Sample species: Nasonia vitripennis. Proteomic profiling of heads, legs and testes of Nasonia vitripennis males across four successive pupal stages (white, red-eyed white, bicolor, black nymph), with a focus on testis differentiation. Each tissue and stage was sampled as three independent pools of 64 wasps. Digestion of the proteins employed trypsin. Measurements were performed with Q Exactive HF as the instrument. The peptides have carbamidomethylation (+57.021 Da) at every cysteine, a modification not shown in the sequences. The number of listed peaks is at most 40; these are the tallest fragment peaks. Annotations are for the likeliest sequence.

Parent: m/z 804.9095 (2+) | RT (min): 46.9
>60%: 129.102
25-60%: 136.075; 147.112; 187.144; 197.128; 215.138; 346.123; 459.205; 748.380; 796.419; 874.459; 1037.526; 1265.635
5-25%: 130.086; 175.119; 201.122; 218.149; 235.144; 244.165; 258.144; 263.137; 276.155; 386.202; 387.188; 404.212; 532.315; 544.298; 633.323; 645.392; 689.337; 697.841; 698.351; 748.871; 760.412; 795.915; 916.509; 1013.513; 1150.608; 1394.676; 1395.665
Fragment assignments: 147.112 y1+ +K | 276.155 y2+ +E | 404.212 y3+ +Q | 645.392 y5+ +IK | 760.412 y6+ +D | 874.459 y7+ +N | 1037.526 y8+ +Y | 1150.608 y9+ +L | 1265.635 y10+ +D | 633.323 y10++ | 1394.676 y11+ +E | 697.841 y11++ | 215.138 b2+ +LT | 459.205 b4+ +ED | 129.102 y1-H2O+ | 130.086 y1-NH3+ | 258.144 y2-H2O+ | 386.202 y3-H2O+ | 387.188 y3-NH3+ | 197.128 b2-H2O+ | 187.144 a2+ | 346.123 internal-TED | 136.075 immonium Y
Top hit: LTEDLYNDIKQEK (confidence 0.99)
PTMs: none
Elemental formula: C70H113N17O26
Theoretical neutral mass: 1607.8043 Da
Precursor mass error: +0.1 ppm
Protein match: Very long-chain fatty acid transport protein (100119540, A0A7M7H2M5)
Neutral mass: 1607.804 Da
Residues whose order the peaks leave open: L1-T2, I9-K10